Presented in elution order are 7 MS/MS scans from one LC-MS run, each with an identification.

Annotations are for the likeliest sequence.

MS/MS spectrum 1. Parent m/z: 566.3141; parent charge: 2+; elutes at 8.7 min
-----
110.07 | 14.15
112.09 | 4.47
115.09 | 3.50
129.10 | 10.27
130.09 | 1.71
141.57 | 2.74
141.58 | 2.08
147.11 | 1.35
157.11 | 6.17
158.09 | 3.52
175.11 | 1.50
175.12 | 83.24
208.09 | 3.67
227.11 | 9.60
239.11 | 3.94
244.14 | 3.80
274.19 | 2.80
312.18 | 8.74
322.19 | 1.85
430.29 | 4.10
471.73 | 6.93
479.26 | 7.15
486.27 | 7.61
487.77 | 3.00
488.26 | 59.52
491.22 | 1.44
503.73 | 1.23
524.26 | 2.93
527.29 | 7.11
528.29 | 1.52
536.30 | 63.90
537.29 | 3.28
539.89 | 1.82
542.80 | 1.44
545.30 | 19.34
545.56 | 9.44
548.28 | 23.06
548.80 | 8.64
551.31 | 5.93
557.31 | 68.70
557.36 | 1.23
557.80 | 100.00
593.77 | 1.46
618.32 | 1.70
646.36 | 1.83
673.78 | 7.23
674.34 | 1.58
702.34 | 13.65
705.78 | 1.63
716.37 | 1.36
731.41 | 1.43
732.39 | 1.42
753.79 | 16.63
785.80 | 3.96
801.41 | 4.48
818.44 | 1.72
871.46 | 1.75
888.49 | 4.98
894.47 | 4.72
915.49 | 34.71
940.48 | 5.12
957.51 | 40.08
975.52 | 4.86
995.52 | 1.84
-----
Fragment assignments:
y1+ +R 175.12
y3+ +VR 430.29
y5+ +SE 646.36
y7+ +IE 888.49
b2+ +SR 244.14
b4+ +IE 486.27
b6+ +SE 702.34
b7+ +V 801.41
b8+ +R 957.51
b8++ 479.26
y1-H2O+ 157.11
y1-NH3+ 158.09
y7-NH3+ 871.46
b2-NH3+ 227.11
b8-NH3+ 940.48
a6+ 674.34
prec-H2O++ 557.31
prec-NH3++ 557.80
R-NH3 immonium 112.09
Best candidate: SRIESEVRR
ID confidence: fairly confident, 95%
Intensity explained: 50%; Source protein: Centromere/kinetochore protein zw10 homolog (ZW10, O43264); Taxon: Homo sapiens
Likely interfering peptide: HTYLANGQTK (2+, m/z 566.79): y1+ 147.11, b2+ 239.11, y6+ 618.32, y7+ 731.41, y8+ 894.47, y9+ 995.52

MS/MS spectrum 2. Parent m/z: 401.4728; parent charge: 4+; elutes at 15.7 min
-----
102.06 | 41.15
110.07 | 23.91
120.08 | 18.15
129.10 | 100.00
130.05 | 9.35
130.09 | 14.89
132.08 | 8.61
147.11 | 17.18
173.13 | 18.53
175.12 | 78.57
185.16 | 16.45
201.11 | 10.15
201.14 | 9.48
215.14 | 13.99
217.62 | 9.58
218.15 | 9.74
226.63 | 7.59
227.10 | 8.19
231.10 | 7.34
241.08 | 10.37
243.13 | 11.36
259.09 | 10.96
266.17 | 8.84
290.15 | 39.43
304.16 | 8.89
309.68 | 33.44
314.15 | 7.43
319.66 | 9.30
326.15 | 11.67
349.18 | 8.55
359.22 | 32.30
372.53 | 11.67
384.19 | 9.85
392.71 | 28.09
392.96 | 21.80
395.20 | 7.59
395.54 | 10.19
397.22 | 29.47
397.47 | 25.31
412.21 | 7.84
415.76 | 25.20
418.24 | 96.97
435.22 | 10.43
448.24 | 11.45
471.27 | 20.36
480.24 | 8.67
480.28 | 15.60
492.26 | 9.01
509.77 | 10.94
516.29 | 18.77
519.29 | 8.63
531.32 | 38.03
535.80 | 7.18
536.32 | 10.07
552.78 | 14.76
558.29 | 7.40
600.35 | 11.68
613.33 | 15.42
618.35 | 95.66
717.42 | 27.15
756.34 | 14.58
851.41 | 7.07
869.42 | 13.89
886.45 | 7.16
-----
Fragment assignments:
y1+ +K 147.11
y2+ +A 218.15
y5+ +VDV 531.32
y5++ 266.17
y7+ +SV 717.42
y7++ 359.22
y11++ 516.29
b10+ 886.45
y1-H2O+ 129.10
y1-NH3+ 130.09
y13-H2O++ 600.35
b10-NH3+ 869.42
b10-NH3++ 435.22
prec-NH3++++ 397.22
prec-NH3++++ isotope 397.47
Best candidate: AKDAVSSGVASVVDVAK
ID confidence: fairly confident, 90%
Intensity explained: 29%; Source protein: Perilipin-4 (PLIN4, Q96Q06); Taxon: Homo sapiens

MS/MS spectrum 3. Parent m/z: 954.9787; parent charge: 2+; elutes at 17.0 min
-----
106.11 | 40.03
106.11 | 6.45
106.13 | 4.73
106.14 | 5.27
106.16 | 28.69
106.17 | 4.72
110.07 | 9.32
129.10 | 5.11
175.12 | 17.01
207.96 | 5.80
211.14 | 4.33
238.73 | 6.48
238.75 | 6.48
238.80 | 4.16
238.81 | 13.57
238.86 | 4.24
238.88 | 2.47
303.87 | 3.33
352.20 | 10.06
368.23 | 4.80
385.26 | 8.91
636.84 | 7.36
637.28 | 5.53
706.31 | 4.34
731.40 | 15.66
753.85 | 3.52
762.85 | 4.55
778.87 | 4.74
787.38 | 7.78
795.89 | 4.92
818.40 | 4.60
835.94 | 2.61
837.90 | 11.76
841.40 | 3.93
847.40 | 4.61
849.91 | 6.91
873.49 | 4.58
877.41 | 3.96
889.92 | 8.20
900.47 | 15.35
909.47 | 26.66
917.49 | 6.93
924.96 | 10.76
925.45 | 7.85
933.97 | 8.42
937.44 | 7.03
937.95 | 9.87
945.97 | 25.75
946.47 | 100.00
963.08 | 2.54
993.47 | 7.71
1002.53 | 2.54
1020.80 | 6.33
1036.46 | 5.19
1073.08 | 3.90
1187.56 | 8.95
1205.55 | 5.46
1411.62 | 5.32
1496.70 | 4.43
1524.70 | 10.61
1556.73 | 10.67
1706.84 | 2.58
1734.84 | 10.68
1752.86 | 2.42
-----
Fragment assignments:
y1+ +R 175.12
y3+ +PL 385.26
y7+ 873.49
y8+ +E 1002.53
y10++ +NR 636.84
y13++ +C(cam)HE 849.91
b2+ +LP 211.14
b5+ +C(cam)HE 637.28
b8+ +NRE 1036.46
b11+ +C(cam)SK 1411.62
b11++ 706.31
b12+ +L 1524.70
b12++ 762.85
b14+ +PL 1734.84
y3-NH3+ 368.23
y13-NH3++ 841.40
y14-NH3++ 889.92
b12-H2O++ 753.85
a12+ 1496.70
a14+ 1706.84
prec-H2O++ 945.97
prec-NH3++ 946.47
H immonium 110.07
Best candidate: LPC(cam)HENREC(cam)SKLPLR
ID confidence: confident, 99%
Intensity explained: 42%; Source protein: Isoform C of Fibulin-1 (FBLN1, P23142-4); Taxon: Homo sapiens

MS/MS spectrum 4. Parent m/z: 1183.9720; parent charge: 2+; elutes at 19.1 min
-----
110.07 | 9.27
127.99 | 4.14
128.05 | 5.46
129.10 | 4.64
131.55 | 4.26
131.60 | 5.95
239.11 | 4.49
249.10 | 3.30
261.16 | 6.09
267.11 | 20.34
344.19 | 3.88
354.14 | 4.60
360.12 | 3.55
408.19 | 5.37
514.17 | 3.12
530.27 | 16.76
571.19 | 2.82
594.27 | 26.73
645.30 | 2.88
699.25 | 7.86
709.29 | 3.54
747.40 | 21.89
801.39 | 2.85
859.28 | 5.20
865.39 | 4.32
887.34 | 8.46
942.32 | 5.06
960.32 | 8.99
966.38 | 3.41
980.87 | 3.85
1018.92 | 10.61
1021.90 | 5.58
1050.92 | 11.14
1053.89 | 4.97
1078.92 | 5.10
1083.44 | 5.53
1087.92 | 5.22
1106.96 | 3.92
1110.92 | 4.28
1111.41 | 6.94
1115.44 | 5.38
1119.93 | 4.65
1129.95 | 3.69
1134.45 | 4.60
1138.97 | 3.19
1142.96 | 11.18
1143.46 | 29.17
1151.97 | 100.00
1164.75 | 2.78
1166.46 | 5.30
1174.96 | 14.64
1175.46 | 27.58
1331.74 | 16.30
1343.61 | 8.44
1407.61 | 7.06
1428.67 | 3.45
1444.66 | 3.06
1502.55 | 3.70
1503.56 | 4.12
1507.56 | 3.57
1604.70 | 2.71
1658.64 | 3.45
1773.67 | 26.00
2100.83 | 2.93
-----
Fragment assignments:
y2+ +NK 261.16
y3+ +M(ox) 408.19
y4+ +W 594.27
y5+ +D 709.29
y7+ +GV 865.39
y11+ 1407.61
y17+ 2100.83
y17++ 1050.92
y18++ +E 1115.44
b2+ +HE 267.11
b3+ +S 354.14
b4+ +C(cam) 514.17
b5+ +G 571.19
b6+ +Q 699.25
b7+ +C(cam) 859.28
b8+ +T 960.32
b12+ 1502.55
b14+ +GV 1658.64
b15+ +D 1773.67
b15++ 887.34
b17++ +WM(ox) 1053.89
b18++ +N 1110.92
y1-H2O+ 129.10
y3-CH4SO+ 344.19
y4-CH4SO+ 530.27
y5-CH4SO+ 645.30
y7-CH4SO+ 801.39
y11-CH4SO+ 1343.61
y12-CH4SO+ 1444.66
y13-CH4SO+ 1604.70
y17-CH4SO++ 1018.92
y18-CH4SO++ 1083.44
b2-H2O+ 249.10
b8-H2O+ 942.32
a2+ 239.11
prec-CH4SO++ 1151.97
prec-H2O++ 1174.96
prec-NH3++ 1175.46
H immonium 110.07
b18++ isotope 1111.41
b12+ isotope 1503.56
Best candidate: HESC(cam)GQC(cam)TPC(cam)REGVDWM(ox)NK
ID confidence: confident, 99%
Intensity explained: 72%; Source protein: NADH dehydrogenase [ubiquinone] flavoprotein 1, mitochondrial (NDUFV1, P49821); Taxon: Homo sapiens

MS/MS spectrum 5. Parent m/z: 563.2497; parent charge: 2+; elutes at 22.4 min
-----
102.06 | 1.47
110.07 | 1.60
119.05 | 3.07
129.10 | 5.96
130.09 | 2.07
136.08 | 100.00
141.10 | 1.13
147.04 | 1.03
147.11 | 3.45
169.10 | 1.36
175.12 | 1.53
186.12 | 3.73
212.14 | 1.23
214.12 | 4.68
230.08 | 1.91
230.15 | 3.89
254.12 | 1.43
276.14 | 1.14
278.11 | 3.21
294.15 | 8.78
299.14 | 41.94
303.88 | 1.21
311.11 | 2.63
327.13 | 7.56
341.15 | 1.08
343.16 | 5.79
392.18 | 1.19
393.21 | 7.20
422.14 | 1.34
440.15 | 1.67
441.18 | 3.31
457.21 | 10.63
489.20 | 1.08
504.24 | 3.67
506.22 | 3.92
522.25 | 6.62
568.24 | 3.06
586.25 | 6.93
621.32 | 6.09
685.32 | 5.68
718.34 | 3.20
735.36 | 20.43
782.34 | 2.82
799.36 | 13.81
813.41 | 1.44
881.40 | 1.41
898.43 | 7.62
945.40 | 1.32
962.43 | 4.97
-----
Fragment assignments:
y1+ +K 147.11
y2+ +M(ox) 294.15
y3+ +Y 457.21
y4+ +E 586.25
y5+ +V 685.32
y5++ 343.16
y6+ +N 799.36
y7+ +Y 962.43
b2+ +YY 327.13
b3+ +N 441.18
y1-H2O+ 129.10
y1-NH3+ 130.09
y2-CH4SO+ 230.15
y2-H2O+ 276.14
y3-CH4SO+ 393.21
y4-CH4SO+ 522.25
y4-H2O+ 568.24
y5-CH4SO+ 621.32
y6-CH4SO+ 735.36
y6-NH3+ 782.34
y7-CH4SO+ 898.43
y7-NH3+ 945.40
a2+ 299.14
internal NV-CO 186.12
internal NV 214.12
internal YN 278.11
internal YM(ox) 311.11
internal VEY 392.18
internal EYM(ox)-H2O 422.14
internal EYM(ox) 440.15
internal YNVE 506.22
E immonium 102.06
Y immonium 136.08
Best candidate: YYNVEYM(ox)K
ID confidence: confident, 99%
Intensity explained: 92%; Source protein: Myomesin-3 (MYOM3, Q5VTT5); Taxon: Homo sapiens

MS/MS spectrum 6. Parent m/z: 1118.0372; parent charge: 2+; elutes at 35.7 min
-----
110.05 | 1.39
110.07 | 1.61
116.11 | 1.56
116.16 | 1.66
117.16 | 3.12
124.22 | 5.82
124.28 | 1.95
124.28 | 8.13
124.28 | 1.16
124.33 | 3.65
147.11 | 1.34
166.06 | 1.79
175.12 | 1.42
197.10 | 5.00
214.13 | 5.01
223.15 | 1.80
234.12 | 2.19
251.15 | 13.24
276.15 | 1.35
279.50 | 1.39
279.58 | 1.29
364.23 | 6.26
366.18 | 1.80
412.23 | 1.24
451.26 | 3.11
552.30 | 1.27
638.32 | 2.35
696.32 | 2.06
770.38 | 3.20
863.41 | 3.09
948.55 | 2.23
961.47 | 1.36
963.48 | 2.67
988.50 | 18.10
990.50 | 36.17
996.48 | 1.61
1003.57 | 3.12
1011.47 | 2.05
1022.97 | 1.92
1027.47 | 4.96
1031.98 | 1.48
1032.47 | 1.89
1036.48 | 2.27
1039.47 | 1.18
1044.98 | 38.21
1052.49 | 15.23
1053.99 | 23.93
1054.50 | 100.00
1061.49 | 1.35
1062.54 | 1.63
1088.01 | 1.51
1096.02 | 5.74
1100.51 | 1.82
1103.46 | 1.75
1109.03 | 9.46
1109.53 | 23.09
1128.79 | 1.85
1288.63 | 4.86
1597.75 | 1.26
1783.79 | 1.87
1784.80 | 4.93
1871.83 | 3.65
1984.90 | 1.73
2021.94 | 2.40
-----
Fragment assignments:
y1+ +K 147.11
y6+ 696.32
y13+ 1597.75
y17+ 2021.94
y17++ 1011.47
b2+ +GR 214.13
b4+ +PT 412.23
b6+ +PE 638.32
b13++ 770.38
b15++ +GE 863.41
b18++ +FTD 1044.98
b2-NH3+ 197.10
prec-H2O++ 1109.03
prec-NH3++ 1109.53
Best candidate: GRPTPEITWSREEGEFTDK
ID confidence: fairly confident, 90%
Intensity explained: 24%; Source protein: Titin (TTN, Q8WZ42); Taxon: Homo sapiens

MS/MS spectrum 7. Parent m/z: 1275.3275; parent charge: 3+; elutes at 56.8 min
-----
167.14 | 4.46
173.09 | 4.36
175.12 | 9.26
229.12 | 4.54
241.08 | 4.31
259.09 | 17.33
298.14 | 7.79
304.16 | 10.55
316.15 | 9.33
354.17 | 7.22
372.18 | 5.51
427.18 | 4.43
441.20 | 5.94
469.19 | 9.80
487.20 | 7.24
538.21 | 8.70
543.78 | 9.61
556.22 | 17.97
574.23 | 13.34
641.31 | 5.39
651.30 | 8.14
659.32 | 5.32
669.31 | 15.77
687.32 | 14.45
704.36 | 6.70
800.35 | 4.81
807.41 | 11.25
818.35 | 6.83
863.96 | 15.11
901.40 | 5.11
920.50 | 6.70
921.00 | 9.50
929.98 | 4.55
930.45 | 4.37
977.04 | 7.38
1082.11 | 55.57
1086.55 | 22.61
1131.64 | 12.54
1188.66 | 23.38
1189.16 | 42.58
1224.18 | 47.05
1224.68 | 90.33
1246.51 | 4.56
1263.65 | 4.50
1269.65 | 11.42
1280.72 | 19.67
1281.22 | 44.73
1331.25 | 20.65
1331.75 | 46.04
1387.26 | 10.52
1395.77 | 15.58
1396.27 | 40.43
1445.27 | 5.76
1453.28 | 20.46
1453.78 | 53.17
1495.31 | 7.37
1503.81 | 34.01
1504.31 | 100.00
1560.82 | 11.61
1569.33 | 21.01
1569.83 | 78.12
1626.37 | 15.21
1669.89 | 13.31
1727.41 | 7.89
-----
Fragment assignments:
y1+ +R 175.12
y2+ +E 304.16
y6+ 704.36
y8+ +PE 930.45
y9+ +R 1086.55
y9++ 543.78
y14++ 807.41
y15++ +L 863.96
y16++ +I 920.50
y17++ +L 977.04
y19++ +PI 1082.11
y20++ +V 1131.64
y21++ +N 1188.66
y22++ +A 1224.18
y23++ +I 1280.72
y24++ +T 1331.25
y25++ +E 1395.77
y26++ +D 1453.28
y27++ +T 1503.81
y28++ +M 1569.33
b2+ +EE 259.09
b3+ +L 372.18
b4+ +D 487.20
b5+ +S 574.23
b6+ +L 687.32
b7+ +M 818.35
b28++ 1560.82
y25-NH3++ 1387.26
b2-H2O+ 241.08
b3-H2O+ 354.17
b4-H2O+ 469.19
b5-H2O+ 556.22
b6-H2O+ 669.31
b7-H2O+ 800.35
b8-H2O+ 901.40
b11-H2O+ 1246.51
a6+ 659.32
prec-NH3+++ 1269.65
internal LD 229.12
internal PEA 298.14
internal LDS 316.15
y16++ isotope 921.00
y21++ isotope 1189.16
y22++ isotope 1224.68
y23++ isotope 1281.22
y24++ isotope 1331.75
y25++ isotope 1396.27
y26++ isotope 1453.78
y27++ isotope 1504.31
Best candidate: EELDSLMTDETIANVPILILGNKIDRPEAISEER
ID confidence: confident, 99%
Intensity explained: 85%; Source protein: Small COPII coat GTPase SAR1B (SAR1B, Q9Y6B6); Taxon: Homo sapiens

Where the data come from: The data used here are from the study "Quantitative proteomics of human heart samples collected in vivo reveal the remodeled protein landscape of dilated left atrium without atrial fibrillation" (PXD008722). Sample from Homo sapiens. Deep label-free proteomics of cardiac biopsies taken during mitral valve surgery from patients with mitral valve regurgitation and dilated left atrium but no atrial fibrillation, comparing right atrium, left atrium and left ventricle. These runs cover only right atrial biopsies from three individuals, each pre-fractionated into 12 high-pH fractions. Sample conditions: material: right atrium biopsy; clinical group: mitral valve regurgitation; fraction: 12. Cleaved with trypsin. The peptide ions were fragmented by HCD; the mass spectrometer was Q Exactive.